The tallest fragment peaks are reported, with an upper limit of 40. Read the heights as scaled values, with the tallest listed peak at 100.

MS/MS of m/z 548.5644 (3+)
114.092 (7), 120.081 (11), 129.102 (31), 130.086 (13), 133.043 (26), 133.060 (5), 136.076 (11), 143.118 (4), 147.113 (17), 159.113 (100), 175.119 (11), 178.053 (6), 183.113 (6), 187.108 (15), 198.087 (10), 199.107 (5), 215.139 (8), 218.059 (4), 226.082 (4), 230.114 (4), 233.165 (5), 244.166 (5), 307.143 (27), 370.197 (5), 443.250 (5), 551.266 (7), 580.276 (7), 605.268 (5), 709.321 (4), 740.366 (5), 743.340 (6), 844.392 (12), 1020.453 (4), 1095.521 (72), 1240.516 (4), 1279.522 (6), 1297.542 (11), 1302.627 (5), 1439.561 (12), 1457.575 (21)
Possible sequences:
1) SVC(cam)GSDGHTYSSVC(cam)K (confident, 99%)
Calculated monoisotopic mass: 1642.6716 Da; Explained intensity: 61%; Taxon: Mus musculus; Observed mass: 1642.671 Da; Specificity: one end was not made by the enzyme; Order not fixed by the main ion series: S1-V2, S5-H8, S11-V13
Identified fragments:
159.11 → a2
129.10 → y1-H2O
307.14 → y2
133.04 → C(cam) immonium
1457.58 → y13
147.11 → y1
187.11 → b2
130.09 → y1-NH3
844.39 → y7
1439.56 → y13-H2O
1297.54 → y12
136.08 → Y immonium
580.28 → y5
743.34 → y6
1020.45 → y9-H2O
218.06 → C(cam)G internal
1240.52 → y11

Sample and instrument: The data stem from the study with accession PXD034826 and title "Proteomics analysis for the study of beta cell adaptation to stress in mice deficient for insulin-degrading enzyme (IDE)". Sampled organism(s): Mus musculus. Sample details: strain: NOD; material: pancreatic islets. Digestion protease: trypsin. These spectra were measured on timsTOF. Fragment m/z values are singly charged equivalents where a charge could be assigned, and as recorded otherwise.